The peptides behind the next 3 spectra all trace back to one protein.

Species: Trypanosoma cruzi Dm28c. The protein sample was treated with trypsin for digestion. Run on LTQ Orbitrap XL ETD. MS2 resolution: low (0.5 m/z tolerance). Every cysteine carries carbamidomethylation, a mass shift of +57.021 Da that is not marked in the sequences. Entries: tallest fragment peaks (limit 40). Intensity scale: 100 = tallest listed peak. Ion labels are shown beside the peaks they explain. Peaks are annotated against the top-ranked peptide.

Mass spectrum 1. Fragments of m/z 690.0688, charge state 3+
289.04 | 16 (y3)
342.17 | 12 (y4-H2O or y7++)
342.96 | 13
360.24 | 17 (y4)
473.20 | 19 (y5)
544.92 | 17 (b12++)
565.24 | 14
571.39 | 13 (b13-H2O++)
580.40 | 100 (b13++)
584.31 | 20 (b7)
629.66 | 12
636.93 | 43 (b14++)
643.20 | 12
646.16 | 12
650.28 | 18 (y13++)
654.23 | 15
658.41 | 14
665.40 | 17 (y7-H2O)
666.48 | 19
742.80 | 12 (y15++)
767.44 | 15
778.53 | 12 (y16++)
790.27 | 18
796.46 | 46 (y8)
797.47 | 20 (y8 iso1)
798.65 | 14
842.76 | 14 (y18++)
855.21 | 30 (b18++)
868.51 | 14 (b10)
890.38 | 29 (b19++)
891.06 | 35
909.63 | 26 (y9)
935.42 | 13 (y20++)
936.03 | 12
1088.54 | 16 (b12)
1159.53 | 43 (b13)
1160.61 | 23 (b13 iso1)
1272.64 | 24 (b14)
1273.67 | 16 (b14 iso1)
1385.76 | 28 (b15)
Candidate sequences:
1. VVVSGAAGQVGYALLPLIAGGR - 99%

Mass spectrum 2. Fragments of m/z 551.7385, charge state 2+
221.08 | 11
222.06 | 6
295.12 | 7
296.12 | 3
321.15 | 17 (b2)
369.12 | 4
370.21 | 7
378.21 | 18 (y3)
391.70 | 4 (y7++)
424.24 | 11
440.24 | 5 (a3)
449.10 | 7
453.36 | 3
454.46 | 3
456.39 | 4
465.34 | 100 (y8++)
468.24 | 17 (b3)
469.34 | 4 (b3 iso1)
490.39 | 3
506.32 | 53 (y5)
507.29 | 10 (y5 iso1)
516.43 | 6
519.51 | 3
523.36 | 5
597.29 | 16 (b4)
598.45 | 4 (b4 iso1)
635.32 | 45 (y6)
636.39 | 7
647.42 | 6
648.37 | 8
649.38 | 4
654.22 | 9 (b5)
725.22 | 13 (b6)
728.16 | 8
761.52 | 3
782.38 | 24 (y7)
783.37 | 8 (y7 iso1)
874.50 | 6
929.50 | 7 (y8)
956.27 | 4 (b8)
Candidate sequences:
1. [Acetyl]-MFFEGACAK - 99%

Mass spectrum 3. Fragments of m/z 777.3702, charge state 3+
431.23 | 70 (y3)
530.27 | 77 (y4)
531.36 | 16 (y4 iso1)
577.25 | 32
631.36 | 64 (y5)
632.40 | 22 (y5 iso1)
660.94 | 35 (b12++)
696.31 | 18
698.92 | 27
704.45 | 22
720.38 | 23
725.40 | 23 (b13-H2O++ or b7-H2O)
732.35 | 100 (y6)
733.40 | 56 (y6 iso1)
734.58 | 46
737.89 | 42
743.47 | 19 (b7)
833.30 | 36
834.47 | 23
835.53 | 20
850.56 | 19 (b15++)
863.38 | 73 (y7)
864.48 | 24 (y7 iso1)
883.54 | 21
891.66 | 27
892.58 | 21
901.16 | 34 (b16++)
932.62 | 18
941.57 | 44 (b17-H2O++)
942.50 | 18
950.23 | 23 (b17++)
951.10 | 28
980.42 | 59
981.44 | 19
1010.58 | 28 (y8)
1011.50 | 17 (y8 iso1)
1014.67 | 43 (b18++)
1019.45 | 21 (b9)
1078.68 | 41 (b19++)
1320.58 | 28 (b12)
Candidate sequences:
1. EAIKDDAYLDGEFMTTVQQR - 99%

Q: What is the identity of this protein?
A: Malate dehydrogenase (TCDM_07857, V5BI57).

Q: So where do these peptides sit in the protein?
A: MFFEGACAK (1-9), VVVSGAAGQVGYALLPLIAGGR (10-31), EAIKDDAYLDGEFMTTVQQR (211-230).

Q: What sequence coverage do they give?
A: Sequence coverage: 51/332 residues, 15%.